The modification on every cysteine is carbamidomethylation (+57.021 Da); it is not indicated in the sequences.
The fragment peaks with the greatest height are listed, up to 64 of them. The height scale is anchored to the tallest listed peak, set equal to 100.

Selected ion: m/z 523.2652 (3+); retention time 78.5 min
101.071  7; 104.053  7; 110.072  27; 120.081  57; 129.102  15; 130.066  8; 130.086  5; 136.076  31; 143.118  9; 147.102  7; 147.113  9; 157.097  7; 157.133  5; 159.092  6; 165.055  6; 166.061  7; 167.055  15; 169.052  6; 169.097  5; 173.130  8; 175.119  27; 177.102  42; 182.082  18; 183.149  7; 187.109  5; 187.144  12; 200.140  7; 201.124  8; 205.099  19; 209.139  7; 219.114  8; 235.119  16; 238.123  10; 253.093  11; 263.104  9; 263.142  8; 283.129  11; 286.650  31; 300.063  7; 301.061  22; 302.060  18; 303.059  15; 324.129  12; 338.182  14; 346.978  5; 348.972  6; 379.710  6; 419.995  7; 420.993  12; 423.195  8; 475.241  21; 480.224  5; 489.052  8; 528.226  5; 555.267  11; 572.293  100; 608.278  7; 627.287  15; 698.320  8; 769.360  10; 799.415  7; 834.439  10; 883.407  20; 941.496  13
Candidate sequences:
* GFADHVAANLPHYR - 0.99
PTMs: none
Theoretical neutral mass: 1566.7692 Da
Precursor mass error: +2.9 ppm
Bonds covered: 10 of 13
Measured neutral mass: 1566.774 Da
Interpreted peaks: y4 = 572.293, Imm-F = 120.081, a2 = 177.102, y4(2+) = 286.650, Imm-Y = 136.076, y1 = 175.119, Imm-H = 110.072, y3 = 475.241, b9 = 883.407, b2 = 205.099, internal PH = 235.119, b6 = 627.287, y2 = 338.182, y8 = 941.496, internal ADH = 324.129, internal DH = 253.093, y4-NH3 = 555.267, b8 = 769.360, y3(2+) = 238.123, b7 = 698.320, internal ADHV = 423.195, internal FA = 219.114, y6 = 799.415, b5 = 528.226

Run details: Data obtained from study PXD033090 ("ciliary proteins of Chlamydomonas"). In terms of species, the sample is from Chlamydomonas reinhardtii. Sample conditions: strain: 21gr (CC-1690, mt+); genotype: wild type; material: cilia. Digestion: trypsin. MS2 spectra: HCD, acquired on Q Exactive HF.